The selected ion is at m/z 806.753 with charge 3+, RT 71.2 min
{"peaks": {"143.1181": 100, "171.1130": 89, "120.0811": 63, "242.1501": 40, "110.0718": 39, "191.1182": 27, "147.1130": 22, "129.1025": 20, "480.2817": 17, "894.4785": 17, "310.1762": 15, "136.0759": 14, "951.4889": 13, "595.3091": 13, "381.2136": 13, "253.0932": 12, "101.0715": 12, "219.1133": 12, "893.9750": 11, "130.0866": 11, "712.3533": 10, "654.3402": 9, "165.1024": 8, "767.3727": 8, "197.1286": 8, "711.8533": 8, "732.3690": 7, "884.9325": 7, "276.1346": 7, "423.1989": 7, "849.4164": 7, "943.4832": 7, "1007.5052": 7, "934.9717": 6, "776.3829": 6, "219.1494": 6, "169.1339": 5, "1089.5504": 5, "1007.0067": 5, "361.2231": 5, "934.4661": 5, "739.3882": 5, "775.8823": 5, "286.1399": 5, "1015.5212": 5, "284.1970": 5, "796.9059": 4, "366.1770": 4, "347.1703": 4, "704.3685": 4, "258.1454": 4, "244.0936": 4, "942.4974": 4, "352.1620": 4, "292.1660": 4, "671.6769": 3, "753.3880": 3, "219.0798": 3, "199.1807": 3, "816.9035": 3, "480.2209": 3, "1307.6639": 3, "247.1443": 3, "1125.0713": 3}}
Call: AVAFQN[Deamidated]SQTRIIENLHDVAYK (0.60); else AVAFQNSQTRIIEN[Deamidated]LHDVAYK (0.30)
The fragments leave the site open.
Protein: Cytochrome b-c1 complex subunit 2, mitochondrial (Uqcrc2, Q9DB77)
Position in protein: 163-183
Measured neutral mass: 2417.237 Da
Marked peaks under the best match: 101.0715 (Imm-Q), 110.0718 (Imm-H), 120.0811 (Imm-F), 129.1025 (y1-H2O), 130.0866 (y1-NH3), 136.0759 (Imm-Y), 143.1181 (a2), 147.1130 (y1), 171.1130 (b2), 191.1182 (AF-CO internal), 219.1133 (AF internal), 242.1501 (b3), 244.0936 (QN[Deamidated] internal), 253.0932 (HD internal), 276.1346 (FQ internal), 286.1399 (DVA internal), 292.1660 (y2-H2O), 310.1762 (y2), 347.1703 (AFQ internal), 352.1620 (HDV internal), 366.1770 (LHD internal), 381.2136 (y3), 423.1989 (HDVA internal), 480.2209 (NLHD internal), 480.2817 (y4), 595.3091 (y5), 732.3690 (y6), 893.9750 (y15++), 894.4785 (y15++ isotope), 951.4889 (y16++), 1007.0067 (y17-NH3++), 1007.5052 (y17-NH3++ isotope), 1015.5212 (y17++)

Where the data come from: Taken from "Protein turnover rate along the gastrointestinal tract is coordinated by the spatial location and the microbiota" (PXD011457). Sample organism: Mus musculus. Sample details: fraction: SAX fraction pH 3. Protease used: trypsin. Note that fragmentation was by HCD.